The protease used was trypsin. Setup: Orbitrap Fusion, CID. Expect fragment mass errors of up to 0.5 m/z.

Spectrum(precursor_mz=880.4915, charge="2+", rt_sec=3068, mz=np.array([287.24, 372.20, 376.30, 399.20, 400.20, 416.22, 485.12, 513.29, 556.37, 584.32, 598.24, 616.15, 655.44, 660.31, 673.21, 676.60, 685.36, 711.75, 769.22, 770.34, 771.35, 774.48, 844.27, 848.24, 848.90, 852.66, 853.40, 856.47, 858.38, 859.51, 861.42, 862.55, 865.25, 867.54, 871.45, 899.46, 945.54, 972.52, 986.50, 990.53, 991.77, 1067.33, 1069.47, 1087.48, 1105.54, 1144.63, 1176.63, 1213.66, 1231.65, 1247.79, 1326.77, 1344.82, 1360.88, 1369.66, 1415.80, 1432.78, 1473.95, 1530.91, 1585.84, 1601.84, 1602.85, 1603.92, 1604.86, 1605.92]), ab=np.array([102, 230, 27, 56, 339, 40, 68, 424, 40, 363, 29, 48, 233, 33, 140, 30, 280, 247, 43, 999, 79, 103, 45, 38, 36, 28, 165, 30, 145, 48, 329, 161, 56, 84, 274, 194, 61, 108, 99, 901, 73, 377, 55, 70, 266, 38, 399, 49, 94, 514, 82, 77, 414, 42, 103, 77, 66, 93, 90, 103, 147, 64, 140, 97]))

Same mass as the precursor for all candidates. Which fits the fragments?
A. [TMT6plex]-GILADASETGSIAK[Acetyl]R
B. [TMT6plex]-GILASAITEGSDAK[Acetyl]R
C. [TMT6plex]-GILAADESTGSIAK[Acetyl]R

Candidate C. Number of matched b and y ions: 21 for A, 12 for B and 25 for C.

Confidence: almost certain, 99%
Peak identities:
770.34	b_6
990.53	y_9
1247.79	y_12
513.29	b_3
1360.88	y_13
1176.63	y_11
584.32	b_4
400.20	b_2
861.42	y_8
871.45	p-H2O²⁺
1105.54	y_10
655.44	b_5
372.20	a_2
899.46	b_7
862.55	y_8 M+1
673.21	y_6
972.52	y_9-H2O
774.48	y_7
1415.80	b_13
287.24	b_1
986.50	b_8
1231.65	b_11
1585.84	b_14
1326.77	b_12-H2O
771.35	b_6 M+1
1344.82	b_12
1473.95	y_14
399.20	y_3-NH3
1069.47	b_9-H2O
1213.66	b_11-H2O
616.15	y_5
416.22	y_3
556.37	a_4
1144.63	b_10
598.24	y_5-H2O